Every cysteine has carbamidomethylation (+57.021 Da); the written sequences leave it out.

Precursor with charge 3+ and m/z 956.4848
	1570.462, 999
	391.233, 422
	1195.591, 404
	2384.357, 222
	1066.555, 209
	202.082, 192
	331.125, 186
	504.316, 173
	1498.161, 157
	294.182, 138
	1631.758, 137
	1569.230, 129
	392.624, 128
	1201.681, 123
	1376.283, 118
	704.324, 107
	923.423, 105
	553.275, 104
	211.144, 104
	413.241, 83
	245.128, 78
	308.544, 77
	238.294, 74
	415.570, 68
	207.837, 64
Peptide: SNEPIYPAASLVDTTLELNYGDLPFK
Match probability: 0.90
PTMs: none | Formula: C131H199N29O43 | Precursor mass error: +1.7 ppm | Explained intensity: 40% | Bond coverage: 8 of 25 | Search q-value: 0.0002 | Residues whose order the peaks leave open: S1-N2, P4-Y6, P7-L16, L18-D22, F25-K26
Peak annotations: y(2) 294.182, y(3) 391.233, y(4) 504.316, y(9) 1066.555, y(10) 1195.591, b(2) 202.082, b(3) 331.125, b(6) 704.324

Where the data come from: Sample: Schistosoma mansoni. Experimental condition: material: esophageal fragment; time: adult, 45 days after mouse infection. Proteolysis: trypsin.